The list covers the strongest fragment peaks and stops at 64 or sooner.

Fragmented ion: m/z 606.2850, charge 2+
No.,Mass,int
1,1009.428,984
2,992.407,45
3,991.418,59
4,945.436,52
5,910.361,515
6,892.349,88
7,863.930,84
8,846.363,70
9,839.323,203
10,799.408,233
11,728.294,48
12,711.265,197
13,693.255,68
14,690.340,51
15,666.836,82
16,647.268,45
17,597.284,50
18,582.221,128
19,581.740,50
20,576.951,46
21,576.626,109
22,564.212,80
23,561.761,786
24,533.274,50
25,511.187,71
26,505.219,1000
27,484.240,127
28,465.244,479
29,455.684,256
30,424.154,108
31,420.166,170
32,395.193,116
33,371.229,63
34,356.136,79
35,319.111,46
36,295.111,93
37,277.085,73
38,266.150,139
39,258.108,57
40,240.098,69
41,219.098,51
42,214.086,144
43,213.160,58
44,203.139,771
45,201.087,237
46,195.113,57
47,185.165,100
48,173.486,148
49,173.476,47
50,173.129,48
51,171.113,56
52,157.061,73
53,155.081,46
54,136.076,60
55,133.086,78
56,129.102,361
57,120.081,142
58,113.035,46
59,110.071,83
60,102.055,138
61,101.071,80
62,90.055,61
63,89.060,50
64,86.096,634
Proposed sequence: FM(ox)ESAEQAVLA
Probability correct: 0.99
Modified residues: oxidation on M2 | Molecular formula: C52H82N12O19S | Calculated monoisotopic mass: 1210.5540 Da | Precursor mass error: +1.2 ppm | Matched intensity: 50% | Cleavages seen: 9 of 10 | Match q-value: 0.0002 | Taxon: Homo sapiens | Residues the ladder does not order: F1-M2
Fragment matches: 90.055 = y1 +A, 203.139 = y2 +L, 295.111 = b2 +FM(ox), 424.154 = b3 +E, 511.187 = b4 +S, 582.221 = b5 +A, 711.265 = b6 +E, 839.323 = b7 +Q, 910.361 = b8 +A, 1009.428 = b9 +V, 564.212 = b5-H2O, 647.268 = b6-CH4SO, 693.255 = b6-H2O, 846.363 = b8-CH4SO, 892.349 = b8-H2O, 945.436 = b9-CH4SO, 991.418 = b9-H2O, 992.407 = b9-NH3, 597.284 = p-H2O^2, 171.113 = int. AV, 185.165 = int. VL-CO, 201.087 = int. AE, 213.160 = int. VL, 240.098 = int. EQ-H2O, 258.108 = int. EQ, 277.085 = int. M(ox)E, 86.096 = imm L/I, 101.071 = imm Q, 102.055 = imm E, 120.081 = imm F

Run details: The sample comes from Homo sapiens. A protease was not used on the sample before the peptides were measured. Acquisition details: instrument Orbitrap Fusion, fragmentation HCD.